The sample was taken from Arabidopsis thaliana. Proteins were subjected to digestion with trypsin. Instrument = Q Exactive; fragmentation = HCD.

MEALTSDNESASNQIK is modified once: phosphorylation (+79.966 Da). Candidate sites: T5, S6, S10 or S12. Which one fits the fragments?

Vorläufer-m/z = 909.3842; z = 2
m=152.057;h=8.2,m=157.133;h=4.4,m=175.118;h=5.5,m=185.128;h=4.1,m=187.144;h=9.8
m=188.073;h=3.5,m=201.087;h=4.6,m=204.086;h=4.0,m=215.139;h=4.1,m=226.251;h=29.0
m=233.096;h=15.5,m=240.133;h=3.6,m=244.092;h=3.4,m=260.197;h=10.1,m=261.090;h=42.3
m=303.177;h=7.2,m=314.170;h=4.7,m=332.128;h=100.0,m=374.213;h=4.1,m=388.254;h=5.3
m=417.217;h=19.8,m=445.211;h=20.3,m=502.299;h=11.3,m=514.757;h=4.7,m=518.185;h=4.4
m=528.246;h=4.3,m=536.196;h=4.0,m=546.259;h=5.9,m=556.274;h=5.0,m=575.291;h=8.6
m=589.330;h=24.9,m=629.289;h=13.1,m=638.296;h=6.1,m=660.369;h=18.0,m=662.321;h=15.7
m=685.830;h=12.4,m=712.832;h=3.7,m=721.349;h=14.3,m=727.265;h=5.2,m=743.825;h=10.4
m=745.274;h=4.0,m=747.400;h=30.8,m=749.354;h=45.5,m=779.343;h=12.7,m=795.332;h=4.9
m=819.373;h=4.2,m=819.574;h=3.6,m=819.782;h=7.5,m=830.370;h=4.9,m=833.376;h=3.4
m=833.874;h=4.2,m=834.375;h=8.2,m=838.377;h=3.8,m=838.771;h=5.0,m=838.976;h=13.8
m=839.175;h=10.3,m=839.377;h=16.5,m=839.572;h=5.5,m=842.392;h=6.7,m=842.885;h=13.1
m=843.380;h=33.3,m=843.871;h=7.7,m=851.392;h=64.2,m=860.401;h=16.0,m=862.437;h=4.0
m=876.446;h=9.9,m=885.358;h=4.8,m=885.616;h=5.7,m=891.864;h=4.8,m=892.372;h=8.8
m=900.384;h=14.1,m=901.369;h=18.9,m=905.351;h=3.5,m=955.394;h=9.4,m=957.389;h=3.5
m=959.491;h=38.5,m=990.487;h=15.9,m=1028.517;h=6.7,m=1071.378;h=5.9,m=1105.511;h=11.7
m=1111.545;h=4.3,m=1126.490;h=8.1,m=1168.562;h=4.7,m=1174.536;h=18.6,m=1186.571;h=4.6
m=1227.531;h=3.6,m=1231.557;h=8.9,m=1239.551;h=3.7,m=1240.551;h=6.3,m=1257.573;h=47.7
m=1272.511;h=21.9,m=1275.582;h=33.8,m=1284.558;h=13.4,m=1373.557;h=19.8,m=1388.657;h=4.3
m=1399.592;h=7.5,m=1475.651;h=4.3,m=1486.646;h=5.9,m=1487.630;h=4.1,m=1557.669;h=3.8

S6 accounts for b5 at 546.259 and y11 at 1272.511, which T5 cannot do. Take y7 at 747.400, y9 at 990.487 and y10 at 1105.511: this evidence fits S6 and not S10. What is seen for y5 at 589.330, y6 at 660.369 and y7 at 747.400 fits S6 and does not fit S12. The site is S6: MEALTS(ph)DNESASNQIK.

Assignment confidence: firm, 99%
Explained peaks:
- y2, 260.197
- y3, 388.254
- y4, 502.299
- y5, 589.330
- y6, 660.369
- y7, 747.400
- y8, 876.446
- y9, 990.487
- y10, 1105.511
- y11, 1272.511
- y12, 1373.557
- y13, 1486.646
- y13++, 743.825
- y14, 1557.669
- y14++, 779.343
- y15++, 843.871
- b2, 261.090
- b3, 332.128
- b4, 445.211
- b5, 546.259
- b9, 1071.378
- y11-H3PO4, 1174.536
- y12-H3PO4, 1275.582
- y12-H3PO4++, 638.296
- y13-H3PO4, 1388.657
- b5-H2O, 528.246
- a2, 233.096
- a4, 417.217
- precursor-H3PO4++, 860.401
- precursor-H2O++, 900.384
- AL-CO internal, 157.133
- AL internal, 185.128
- LT-CO internal, 187.144
- EA internal, 201.087
- LT internal, 215.139
- NE internal, 244.092
- EAL internal, 314.170